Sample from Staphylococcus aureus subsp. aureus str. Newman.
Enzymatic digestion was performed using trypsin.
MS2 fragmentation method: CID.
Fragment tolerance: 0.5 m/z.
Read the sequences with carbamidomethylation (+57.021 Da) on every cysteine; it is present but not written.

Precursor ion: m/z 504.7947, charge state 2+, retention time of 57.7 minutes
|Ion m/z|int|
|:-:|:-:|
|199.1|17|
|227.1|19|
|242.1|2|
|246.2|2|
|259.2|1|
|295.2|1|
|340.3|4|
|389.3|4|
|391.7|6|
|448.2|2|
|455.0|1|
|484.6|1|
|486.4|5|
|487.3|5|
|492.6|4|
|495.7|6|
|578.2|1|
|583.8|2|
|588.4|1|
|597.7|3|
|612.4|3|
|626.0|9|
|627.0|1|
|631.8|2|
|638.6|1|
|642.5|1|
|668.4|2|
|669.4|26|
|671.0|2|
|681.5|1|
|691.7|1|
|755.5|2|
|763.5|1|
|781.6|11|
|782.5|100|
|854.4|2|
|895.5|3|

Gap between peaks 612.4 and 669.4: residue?
The distance between the peaks is 57.0, which fits the residue mass of glycine (G), 57.0.

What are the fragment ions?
[(612.4, "y5"), (669.4, "y6"), (782.5, "y7"), (391.7, "y7^2"), (895.5, "y8"), (227.1, "b2"), (340.3, "b3"), (199.1, "a2")]

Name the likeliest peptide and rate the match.
IILGDENVK(+8) 0.99

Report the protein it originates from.
Succinate--CoA ligase [ADP-forming] subunit beta (sucC, A6QGE5), residues 304 to 312.

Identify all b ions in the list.
b2 and b3.